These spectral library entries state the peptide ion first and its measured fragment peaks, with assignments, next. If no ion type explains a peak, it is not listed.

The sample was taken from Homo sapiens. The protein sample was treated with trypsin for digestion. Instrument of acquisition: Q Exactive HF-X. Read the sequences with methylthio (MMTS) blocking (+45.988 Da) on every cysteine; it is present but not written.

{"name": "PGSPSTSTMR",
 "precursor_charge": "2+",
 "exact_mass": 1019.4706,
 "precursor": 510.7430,
 "peaks": [
  {"mz": 127.087, "intensity": 13, "ann": "a2"},
  {"mz": 155.081, "intensity": 97, "ann": "b2"},
  {"mz": 158.092, "intensity": 24, "ann": "y1-NH3"},
  {"mz": 175.119, "intensity": 53, "ann": "y1"},
  {"mz": 242.113, "intensity": 63, "ann": "b3"},
  {"mz": 390.188, "intensity": 24, "ann": "y7 2+"},
  {"mz": 424.696, "intensity": 14, "ann": "y8-H2O 2+"},
  {"mz": 494.243, "intensity": 13, "ann": "y4"},
  {"mz": 595.289, "intensity": 28, "ann": "y5"},
  {"mz": 682.317, "intensity": 42, "ann": "y6"},
  {"mz": 779.374, "intensity": 100, "ann": "y7"},
  {"mz": 866.405, "intensity": 24, "ann": "y8"},
  {"mz": 923.419, "intensity": 66, "ann": "y9"}
]}
P(correct): 99%

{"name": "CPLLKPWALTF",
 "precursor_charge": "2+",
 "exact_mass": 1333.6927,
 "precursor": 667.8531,
 "peaks": [
  {"mz": 120.081, "intensity": 20, "ann": "imm. F"},
  {"mz": 166.086, "intensity": 40, "ann": "y1"},
  {"mz": 187.144, "intensity": 4, "ann": "internal LT-CO"},
  {"mz": 211.144, "intensity": 7, "ann": "internal PL"},
  {"mz": 215.139, "intensity": 14, "ann": "internal LT"},
  {"mz": 219.061, "intensity": 17, "ann": "a2"},
  {"mz": 242.186, "intensity": 6, "ann": "internal LK"},
  {"mz": 247.056, "intensity": 19, "ann": "b2"},
  {"mz": 249.122, "intensity": 9, "ann": "y2-H2O"},
  {"mz": 267.134, "intensity": 100, "ann": "y2"},
  {"mz": 284.139, "intensity": 10, "ann": "internal PW"},
  {"mz": 355.176, "intensity": 10, "ann": "internal PWA"},
  {"mz": 360.140, "intensity": 42, "ann": "b3"},
  {"mz": 362.206, "intensity": 4, "ann": "y3-H2O"},
  {"mz": 380.216, "intensity": 5, "ann": "y3"},
  {"mz": 445.230, "intensity": 9, "ann": "a4"},
  {"mz": 468.261, "intensity": 13, "ann": "internal PWAL"},
  {"mz": 473.224, "intensity": 21, "ann": "b4"},
  {"mz": 478.247, "intensity": 9, "ann": "b8 2+"},
  {"mz": 483.270, "intensity": 5, "ann": "internal KPWA"},
  {"mz": 534.791, "intensity": 10, "ann": "b9 2+"},
  {"mz": 569.310, "intensity": 5, "ann": "internal PWALT"},
  {"mz": 576.309, "intensity": 10, "ann": "b10-H2O 2+"},
  {"mz": 583.313, "intensity": 4, "ann": "b5-H2O"},
  {"mz": 585.315, "intensity": 9, "ann": "b10 2+"},
  {"mz": 593.355, "intensity": 5, "ann": "y10 2+"},
  {"mz": 601.318, "intensity": 6, "ann": "b5"},
  {"mz": 658.846, "intensity": 12, "ann": "parent-H2O 2+"},
  {"mz": 734.383, "intensity": 12, "ann": "y6"},
  {"mz": 844.466, "intensity": 8, "ann": "y7-H2O"},
  {"mz": 862.485, "intensity": 18, "ann": "y7"},
  {"mz": 955.483, "intensity": 29, "ann": "b8"},
  {"mz": 975.567, "intensity": 17, "ann": "y8"},
  {"mz": 1068.568, "intensity": 50, "ann": "b9"},
  {"mz": 1088.646, "intensity": 8, "ann": "y9"}
]}
P(correct): 99%

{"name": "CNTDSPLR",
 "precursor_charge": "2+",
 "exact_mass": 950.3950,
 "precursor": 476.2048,
 "peaks": [
  {"mz": 112.087, "intensity": 11, "ann": "imm. R-NH3"},
  {"mz": 122.009, "intensity": 27, "ann": "a1"},
  {"mz": 158.092, "intensity": 28, "ann": "y1-NH3"},
  {"mz": 175.119, "intensity": 100, "ann": "y1"},
  {"mz": 228.135, "intensity": 17, "ann": "y4-NH3 2+"},
  {"mz": 247.020, "intensity": 13, "ann": "b2-NH3"},
  {"mz": 264.047, "intensity": 20, "ann": "b2"},
  {"mz": 288.203, "intensity": 39, "ann": "y2"},
  {"mz": 368.232, "intensity": 12, "ann": "y3-NH3"},
  {"mz": 385.255, "intensity": 48, "ann": "y3"},
  {"mz": 472.289, "intensity": 98, "ann": "y4"},
  {"mz": 587.312, "intensity": 32, "ann": "y5"},
  {"mz": 688.363, "intensity": 26, "ann": "y6"}
]}
P(correct): 99%

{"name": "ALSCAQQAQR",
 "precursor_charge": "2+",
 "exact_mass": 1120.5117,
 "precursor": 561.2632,
 "peaks": [
  {"mz": 157.134, "intensity": 100, "ann": "a2"},
  {"mz": 175.119, "intensity": 70, "ann": "y1"},
  {"mz": 185.128, "intensity": 38, "ann": "b2"},
  {"mz": 502.273, "intensity": 27, "ann": "y4"},
  {"mz": 630.328, "intensity": 45, "ann": "y5"},
  {"mz": 850.368, "intensity": 28, "ann": "y7"},
  {"mz": 937.402, "intensity": 91, "ann": "y8"}
]}
P(correct): 99%